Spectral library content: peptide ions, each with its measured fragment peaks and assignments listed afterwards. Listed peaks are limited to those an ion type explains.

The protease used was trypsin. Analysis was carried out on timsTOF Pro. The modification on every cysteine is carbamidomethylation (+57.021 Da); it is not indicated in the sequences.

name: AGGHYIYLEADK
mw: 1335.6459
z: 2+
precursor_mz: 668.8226
ms2:
  - [262.137, 23, "y2"]
  - [295.149, 19, "a4"]
  - [301.126, 15, "internal HY"]
  - [305.131, 11, "b4-H2O"]
  - [323.140, 41, "b4"]
  - [333.171, 36, "y3"]
  - [444.210, 21, "y4-H2O"]
  - [458.211, 13, "a5"]
  - [462.212, 38, "y4"]
  - [486.202, 76, "b5"]
  - [575.290, 28, "y5"]
  - [599.288, 58, "b6"]
  - [604.794, 20, "y10^2+"]
  - [659.815, 29, "parent-H2O^2+"]
  - [720.346, 15, "y6-H2O"]
  - [738.362, 50, "y6"]
  - [762.351, 80, "b7"]
  - [833.433, 24, "y7-H2O"]
  - [851.443, 100, "y7"]
  - [875.430, 51, "b8"]
  - [1004.477, 28, "b9"]
  - [1014.499, 68, "y8"]
  - [1208.567, 11, "y10"]
Match confidence: 99%

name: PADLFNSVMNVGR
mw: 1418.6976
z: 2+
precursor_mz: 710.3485
ms2:
  - [284.121, 77, "b3"]
  - [369.211, 45, "a4"]
  - [397.213, 73, "b4"]
  - [576.293, 81, "y5"]
  - [675.360, 48, "y6"]
  - [762.388, 98, "y7"]
  - [876.429, 99, "y8"]
  - [1023.502, 100, "y9"]
  - [1136.585, 59, "y10"]
  - [1251.599, 70, "y11"]
  - [1322.630, 30, "y12"]
  - [1323.640, 31, "y12 iso1"]
Match confidence: 99%